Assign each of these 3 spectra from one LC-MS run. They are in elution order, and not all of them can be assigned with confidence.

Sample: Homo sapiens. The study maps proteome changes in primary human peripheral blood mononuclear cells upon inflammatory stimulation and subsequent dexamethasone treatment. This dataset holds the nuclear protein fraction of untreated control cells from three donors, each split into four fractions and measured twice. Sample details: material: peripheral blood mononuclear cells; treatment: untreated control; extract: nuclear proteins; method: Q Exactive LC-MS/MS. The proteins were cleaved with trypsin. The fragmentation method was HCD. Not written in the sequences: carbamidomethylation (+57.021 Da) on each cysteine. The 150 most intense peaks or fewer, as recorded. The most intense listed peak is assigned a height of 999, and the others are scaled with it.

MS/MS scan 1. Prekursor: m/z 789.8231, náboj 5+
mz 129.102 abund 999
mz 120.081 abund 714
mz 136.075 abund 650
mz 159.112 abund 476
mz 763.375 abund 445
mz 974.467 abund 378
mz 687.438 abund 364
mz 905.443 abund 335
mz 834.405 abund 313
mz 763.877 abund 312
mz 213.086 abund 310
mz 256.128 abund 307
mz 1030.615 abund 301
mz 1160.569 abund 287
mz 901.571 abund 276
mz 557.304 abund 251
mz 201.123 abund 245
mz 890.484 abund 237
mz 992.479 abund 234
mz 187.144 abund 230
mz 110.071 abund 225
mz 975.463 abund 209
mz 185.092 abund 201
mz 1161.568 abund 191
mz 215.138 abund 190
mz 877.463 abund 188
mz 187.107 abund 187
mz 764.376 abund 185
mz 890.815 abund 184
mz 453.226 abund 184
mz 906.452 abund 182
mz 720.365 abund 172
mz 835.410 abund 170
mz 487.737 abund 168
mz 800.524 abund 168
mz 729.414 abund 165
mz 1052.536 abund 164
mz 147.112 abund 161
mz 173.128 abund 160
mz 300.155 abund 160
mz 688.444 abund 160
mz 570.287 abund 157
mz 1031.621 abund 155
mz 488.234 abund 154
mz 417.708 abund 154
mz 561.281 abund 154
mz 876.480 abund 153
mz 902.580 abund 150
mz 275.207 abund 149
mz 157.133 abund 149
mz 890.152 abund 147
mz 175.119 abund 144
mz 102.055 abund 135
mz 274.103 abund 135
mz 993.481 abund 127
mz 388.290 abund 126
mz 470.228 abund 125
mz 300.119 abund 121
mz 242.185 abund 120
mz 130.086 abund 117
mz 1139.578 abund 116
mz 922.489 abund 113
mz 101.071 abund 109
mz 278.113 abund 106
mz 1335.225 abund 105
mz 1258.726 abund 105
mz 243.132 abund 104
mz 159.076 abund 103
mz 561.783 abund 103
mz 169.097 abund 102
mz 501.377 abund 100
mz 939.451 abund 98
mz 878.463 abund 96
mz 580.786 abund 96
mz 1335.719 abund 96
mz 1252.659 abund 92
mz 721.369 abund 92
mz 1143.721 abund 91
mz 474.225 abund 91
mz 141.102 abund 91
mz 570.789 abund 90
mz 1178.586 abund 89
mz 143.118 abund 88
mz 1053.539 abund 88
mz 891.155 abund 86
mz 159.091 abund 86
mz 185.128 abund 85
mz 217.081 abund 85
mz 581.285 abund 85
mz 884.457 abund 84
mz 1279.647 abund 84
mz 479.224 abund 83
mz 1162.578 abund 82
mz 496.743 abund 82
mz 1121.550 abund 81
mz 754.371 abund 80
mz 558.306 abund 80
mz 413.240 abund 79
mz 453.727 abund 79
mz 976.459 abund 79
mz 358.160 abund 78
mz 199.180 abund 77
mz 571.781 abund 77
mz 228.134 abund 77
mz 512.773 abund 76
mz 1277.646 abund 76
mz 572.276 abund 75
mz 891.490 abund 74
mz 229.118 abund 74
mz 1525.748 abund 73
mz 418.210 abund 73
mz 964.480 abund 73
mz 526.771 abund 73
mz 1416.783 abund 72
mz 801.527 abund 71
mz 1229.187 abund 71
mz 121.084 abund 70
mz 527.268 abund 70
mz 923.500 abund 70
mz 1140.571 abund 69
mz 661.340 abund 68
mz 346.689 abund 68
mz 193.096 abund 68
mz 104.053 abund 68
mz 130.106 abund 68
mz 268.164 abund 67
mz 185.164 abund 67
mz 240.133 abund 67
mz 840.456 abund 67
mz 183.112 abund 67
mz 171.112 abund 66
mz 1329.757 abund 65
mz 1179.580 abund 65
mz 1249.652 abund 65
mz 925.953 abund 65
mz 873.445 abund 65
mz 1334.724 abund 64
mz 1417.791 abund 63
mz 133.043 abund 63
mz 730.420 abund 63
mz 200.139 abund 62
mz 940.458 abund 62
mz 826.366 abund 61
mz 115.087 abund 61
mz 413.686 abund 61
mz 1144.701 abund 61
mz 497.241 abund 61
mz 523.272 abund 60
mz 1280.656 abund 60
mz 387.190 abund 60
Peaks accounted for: 147.11 is y1 +K, 275.21 is y2 +K, 388.29 is y3 +L, 501.38 is y4 +I, 687.44 is y6 +GE, 800.52 is y7 +I, 901.57 is y8 +T, 1030.62 is y9 +E, 1258.73 is y11 +DI, 1329.76 is y12 +A, 1416.78 is y13 +S, 1334.72 is y25(2+), 890.15 is y25(3+), 185.13 is b2 +AL, 557.30 is b5 +RTD, 720.37 is b6 +Y, 834.41 is b7 +N, 417.71 is b7(2+), 905.44 is b8 +A, 453.23 is b8(2+), 992.48 is b9 +S, 496.74 is b9(2+), 1178.59 is b11 +VS, 1277.65 is b12 +V, 129.10 is y1-H2O, 130.09 is y1-NH3, 974.47 is b9-H2O, 487.74 is b9-H2O(2+), 1160.57 is b11-H2O, 580.79 is b11-H2O(2+), 157.13 is a2, 964.48 is a9, 1249.65 is a12, 274.10 is int SAD, 300.12 is int PDS, 300.16 is int ADI, 358.16 is int DIE, 413.24 is int IGEI, 102.06 is immonium E, 136.08 is immonium Y, 130.11 is y1-H2O+i, 418.21 is b7(2+)+i, 453.73 is b8(2+)+i, 488.23 is b9-H2O(2+)+i, 497.24 is b9(2+)+i, 558.31 is b5+i, 581.29 is b11-H2O(2+)+i, 688.44 is y6+i, 721.37 is b6+i, 801.53 is y7+i, 835.41 is b7+i, 890.48 is y25(3+)+i, 890.82 is y25(3+)+2i, 891.16 is y25(3+)+3i, 902.58 is y8+i, 906.45 is b8+i, 975.46 is b9-H2O+i, 976.46 is b9-H2O+2i, 993.48 is b9+i, 1031.62 is y9+i, 1161.57 is b11-H2O+i, 1162.58 is b11-H2O+2i, 1179.58 is b11+i, 1335.23 is y25(2+)+i, 1335.72 is y25(2+)+2i, 1417.79 is y13+i
ID: ALRTDYNASVSVPDSSGPERILSISADIETIGEILKK
Confidence: confident, 99%
Close rivals: nothing close
Mods: none | Error: +1.2 ppm

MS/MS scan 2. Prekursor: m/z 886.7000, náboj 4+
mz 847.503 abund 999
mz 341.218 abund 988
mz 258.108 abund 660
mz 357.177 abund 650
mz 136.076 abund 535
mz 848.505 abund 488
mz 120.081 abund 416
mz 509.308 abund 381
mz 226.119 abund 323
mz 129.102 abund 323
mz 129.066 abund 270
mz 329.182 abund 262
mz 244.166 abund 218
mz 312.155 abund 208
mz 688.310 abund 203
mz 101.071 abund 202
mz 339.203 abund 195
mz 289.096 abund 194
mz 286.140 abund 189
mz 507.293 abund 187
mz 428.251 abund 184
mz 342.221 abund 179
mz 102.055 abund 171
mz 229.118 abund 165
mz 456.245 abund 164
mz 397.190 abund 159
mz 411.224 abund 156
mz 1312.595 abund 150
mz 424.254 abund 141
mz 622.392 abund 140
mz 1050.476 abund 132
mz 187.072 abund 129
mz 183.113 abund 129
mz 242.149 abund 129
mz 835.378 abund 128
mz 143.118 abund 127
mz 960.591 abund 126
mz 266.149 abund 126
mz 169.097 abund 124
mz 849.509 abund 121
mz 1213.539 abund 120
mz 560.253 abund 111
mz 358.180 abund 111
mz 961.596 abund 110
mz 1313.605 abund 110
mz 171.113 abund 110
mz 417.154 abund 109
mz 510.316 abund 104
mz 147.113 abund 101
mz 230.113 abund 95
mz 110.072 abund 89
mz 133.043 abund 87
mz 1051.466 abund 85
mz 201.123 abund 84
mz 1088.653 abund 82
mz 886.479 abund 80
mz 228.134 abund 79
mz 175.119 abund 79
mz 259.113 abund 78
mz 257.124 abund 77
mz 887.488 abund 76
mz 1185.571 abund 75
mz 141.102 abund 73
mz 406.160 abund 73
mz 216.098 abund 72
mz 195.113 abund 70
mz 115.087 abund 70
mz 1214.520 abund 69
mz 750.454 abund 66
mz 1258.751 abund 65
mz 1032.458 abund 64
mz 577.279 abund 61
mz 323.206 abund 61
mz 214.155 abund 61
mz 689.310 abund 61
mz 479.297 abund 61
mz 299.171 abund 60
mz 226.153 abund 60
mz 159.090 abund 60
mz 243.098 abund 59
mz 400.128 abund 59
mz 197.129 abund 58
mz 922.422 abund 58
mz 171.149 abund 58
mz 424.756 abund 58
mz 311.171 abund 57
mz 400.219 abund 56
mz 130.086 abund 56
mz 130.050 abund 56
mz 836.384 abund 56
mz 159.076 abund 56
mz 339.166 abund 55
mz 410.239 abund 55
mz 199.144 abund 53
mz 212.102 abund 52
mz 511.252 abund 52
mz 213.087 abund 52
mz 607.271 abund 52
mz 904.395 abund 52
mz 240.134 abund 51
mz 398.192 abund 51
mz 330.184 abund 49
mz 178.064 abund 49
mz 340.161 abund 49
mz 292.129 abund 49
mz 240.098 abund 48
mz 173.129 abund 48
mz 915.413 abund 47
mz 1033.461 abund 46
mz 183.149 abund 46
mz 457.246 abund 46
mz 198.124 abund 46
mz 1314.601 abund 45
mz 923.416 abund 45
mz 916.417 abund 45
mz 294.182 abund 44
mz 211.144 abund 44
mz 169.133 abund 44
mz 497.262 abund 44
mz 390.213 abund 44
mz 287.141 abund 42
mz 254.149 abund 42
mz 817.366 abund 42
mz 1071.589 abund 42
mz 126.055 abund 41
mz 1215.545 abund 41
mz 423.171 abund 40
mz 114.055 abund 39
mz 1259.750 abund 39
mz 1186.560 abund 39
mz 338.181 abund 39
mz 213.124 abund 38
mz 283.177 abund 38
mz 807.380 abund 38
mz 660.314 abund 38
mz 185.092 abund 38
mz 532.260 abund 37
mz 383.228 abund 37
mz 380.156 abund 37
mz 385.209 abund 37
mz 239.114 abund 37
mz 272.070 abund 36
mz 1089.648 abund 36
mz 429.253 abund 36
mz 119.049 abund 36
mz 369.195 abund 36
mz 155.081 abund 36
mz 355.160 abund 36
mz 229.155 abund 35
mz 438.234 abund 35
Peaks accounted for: 147.11 is y1 +K, 244.17 is y2 +P, 341.22 is y3 +P, 171.11 is y3(2+), 509.31 is y5 +PA, 622.39 is y6 +L, 750.45 is y7 +Q, 847.50 is y8 +P, 424.25 is y8(2+), 960.59 is y9 +I, 1088.65 is y10 +Q, 1258.75 is y12 +GL, 129.07 is b2 +AG, 258.11 is b3 +E, 357.18 is b4 +V, 456.25 is b5 +V, 129.10 is y1-H2O, 130.09 is y1-NH3, 323.21 is y3-H2O, 240.10 is b3-H2O, 339.17 is b4-H2O, 438.23 is b5-H2O, 101.07 is a2, 230.11 is a3, 329.18 is a4, 428.25 is a5, 141.10 is int PA-CO, 159.08 is int TG, 169.10 is int PA, 169.13 is int VP-CO, 171.15 is int VV-CO, 183.15 is int IP-CO, 187.07 is int GE, 195.11 is int PP, 197.13 is int VP, 198.12 is int PQ-CO, 199.14 is int VV, 201.12 is int EV-CO, 211.14 is int IP, 214.16 is int LQ-CO, 216.10 is int SQ, 226.12 is int PQ, 229.12 is int EV, 242.15 is int LQ, 257.12 is int QQ, 266.15 is int PPA, 286.14 is int GEV, 289.10 is int CQ, 292.13 is int YQ, 294.18 is int VPP, 299.17 is int GLQ, 339.20 is int QIP, 385.21 is int GEVV, 397.19 is int PPAM, 400.22 is int QTGL, 410.24 is int QLPA, 417.15 is int CQQ, 423.17 is int MYQ, 507.29 is int PQLPA, 560.25 is int PPAMY, 688.31 is int PPAMYQ, 102.06 is immonium E, 120.08 is immonium F, 133.04 is immonium C(cam), 136.08 is immonium Y, 259.11 is b3+i, 287.14 is int GEV+i, 330.18 is a4+i, 342.22 is y3+i, 358.18 is b4+i, 398.19 is int PPAM+i, 424.76 is y8(2+)+i, 429.25 is a5+i, 457.25 is b5+i, 510.32 is y5+i, 689.31 is int PPAMYQ+i, 848.51 is y8+i, 849.51 is y8+2i, 961.60 is y9+i, 1089.65 is y10+i, 1259.75 is y12+i
ID: AGEVVPPAMYQFSQYVCQQTGLQIPQLPAPPK as its M+1 isotope
Confidence: tentative, 55%
Close rivals: AGEVVPPAMYQ(deam)FSQYVCQQTGLQIPQLPAPPK [doubtful, 15%]; AGEVVPPAMYQFSQ(deam)YVCQQTGLQIPQLPAPPK [doubtful, 10%]

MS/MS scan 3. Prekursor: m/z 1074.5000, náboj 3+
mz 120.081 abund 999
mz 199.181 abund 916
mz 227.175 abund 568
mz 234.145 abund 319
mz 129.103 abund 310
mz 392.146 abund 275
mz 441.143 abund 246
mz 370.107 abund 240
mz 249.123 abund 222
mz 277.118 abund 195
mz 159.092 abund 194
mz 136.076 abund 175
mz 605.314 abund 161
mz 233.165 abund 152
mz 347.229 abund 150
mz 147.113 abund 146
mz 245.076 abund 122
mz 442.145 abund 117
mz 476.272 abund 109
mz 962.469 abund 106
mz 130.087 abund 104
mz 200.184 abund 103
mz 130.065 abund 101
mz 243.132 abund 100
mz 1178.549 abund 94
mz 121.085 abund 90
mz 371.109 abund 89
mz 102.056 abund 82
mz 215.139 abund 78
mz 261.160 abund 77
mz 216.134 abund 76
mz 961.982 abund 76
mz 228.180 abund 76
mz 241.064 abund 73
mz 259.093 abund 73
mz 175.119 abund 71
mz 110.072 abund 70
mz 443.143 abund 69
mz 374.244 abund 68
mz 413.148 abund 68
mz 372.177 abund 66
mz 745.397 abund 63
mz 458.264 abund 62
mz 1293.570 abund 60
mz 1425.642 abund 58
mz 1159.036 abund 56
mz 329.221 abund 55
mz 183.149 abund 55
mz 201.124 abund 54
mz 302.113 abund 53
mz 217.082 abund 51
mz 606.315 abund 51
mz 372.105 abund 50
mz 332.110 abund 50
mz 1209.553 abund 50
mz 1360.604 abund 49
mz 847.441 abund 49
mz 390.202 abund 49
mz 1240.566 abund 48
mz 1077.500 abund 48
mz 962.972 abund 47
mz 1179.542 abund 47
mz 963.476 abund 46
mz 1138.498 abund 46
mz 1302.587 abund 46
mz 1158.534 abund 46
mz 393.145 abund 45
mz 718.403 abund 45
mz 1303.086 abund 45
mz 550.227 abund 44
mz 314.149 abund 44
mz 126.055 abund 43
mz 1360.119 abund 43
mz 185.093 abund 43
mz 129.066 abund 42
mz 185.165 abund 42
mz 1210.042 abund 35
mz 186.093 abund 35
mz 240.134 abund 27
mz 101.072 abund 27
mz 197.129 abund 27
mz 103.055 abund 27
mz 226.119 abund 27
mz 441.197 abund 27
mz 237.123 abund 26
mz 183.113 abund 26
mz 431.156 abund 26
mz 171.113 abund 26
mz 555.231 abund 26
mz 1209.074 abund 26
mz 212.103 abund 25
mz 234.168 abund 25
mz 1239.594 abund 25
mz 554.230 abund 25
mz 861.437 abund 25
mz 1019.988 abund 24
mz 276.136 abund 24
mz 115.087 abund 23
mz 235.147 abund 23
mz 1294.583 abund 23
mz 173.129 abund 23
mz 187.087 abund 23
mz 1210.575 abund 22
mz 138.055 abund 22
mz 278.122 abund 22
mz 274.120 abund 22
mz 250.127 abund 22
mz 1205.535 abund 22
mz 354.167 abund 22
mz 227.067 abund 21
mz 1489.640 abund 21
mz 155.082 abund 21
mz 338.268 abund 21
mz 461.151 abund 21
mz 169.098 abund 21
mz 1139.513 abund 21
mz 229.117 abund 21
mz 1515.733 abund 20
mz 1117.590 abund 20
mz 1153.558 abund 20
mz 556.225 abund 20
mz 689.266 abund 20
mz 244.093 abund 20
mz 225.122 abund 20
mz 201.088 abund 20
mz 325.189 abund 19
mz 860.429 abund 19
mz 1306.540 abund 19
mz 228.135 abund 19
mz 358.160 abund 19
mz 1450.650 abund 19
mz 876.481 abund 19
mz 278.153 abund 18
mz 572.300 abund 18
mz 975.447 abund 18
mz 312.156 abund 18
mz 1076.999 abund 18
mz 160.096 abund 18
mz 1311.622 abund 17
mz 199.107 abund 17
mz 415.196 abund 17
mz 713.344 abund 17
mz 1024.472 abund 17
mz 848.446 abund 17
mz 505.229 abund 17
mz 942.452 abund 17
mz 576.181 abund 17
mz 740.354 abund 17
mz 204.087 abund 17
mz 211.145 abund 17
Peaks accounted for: 147.11 is y1 +K, 234.15 is y2 +S, 347.23 is y3 +L, 476.27 is y4 +E, 605.31 is y5 +E, 718.40 is y6 +I, 847.44 is y7 +E, 962.47 is y8 +D, 1178.55 is y10 +SE, 1293.57 is y11 +D, 1077.50 is y18(2+), 1209.55 is y20(2+) +TY, 1302.59 is y21(2+) +W, 227.18 is b2 +LL, 374.24 is b3 +F, 129.10 is y1-H2O, 130.09 is y1-NH3, 216.13 is y2-H2O, 329.22 is y3-H2O, 458.26 is y4-H2O, 1489.64 is y24-NH3(2+), 199.18 is a2, 173.13 is int LS-CO, 183.11 is int LS-H2O, 201.12 is int LS, 215.14 is int EI-CO, 217.08 is int SE, 225.12 is int EI-H2O, 227.07 is int ED-H2O, 229.12 is int LD, 233.17 is int LF-CO, 243.13 is int EI, 245.08 is int ED, 249.12 is int FE-CO, 259.09 is int EE, 261.16 is int LF, 274.12 is int DW-CO, 277.12 is int FE, 302.11 is int DW, 332.11 is int DSE, 354.17 is int EIE-H2O, 358.16 is int DEI, 372.18 is int EIE, 390.20 is int LFE, 392.15 is int FED, 413.15 is int EDW-H2O, 431.16 is int EDW, 461.15 is int SEDE, 505.23 is int LFED, 102.06 is immonium E, 120.08 is immonium F, 136.08 is immonium Y, 159.09 is immonium W, 121.09 is immonium F+i, 160.10 is immonium W+i, 200.18 is a2+i, 228.18 is b2+i, 234.17 is int LF-CO+i, 235.15 is y2+i, 250.13 is int FE-CO+i, 278.12 is int FE+i, 393.15 is int FED+i, 606.32 is y5+i, 848.45 is y7+i, 963.48 is y8+i, 1179.54 is y10+i, 1294.58 is y11+i, 1303.09 is y21(2+)+i
ID: LLFEDWTYDDFRN(deam)VLDSEDEIEELSK
Confidence: leaning, 75%
Close rivals: LLFEDWTYDDFRNVLDSEDEIEELSK as its M+1 isotope [doubtful, 25%]
The extra dalton could be deamidation or an isotope peak.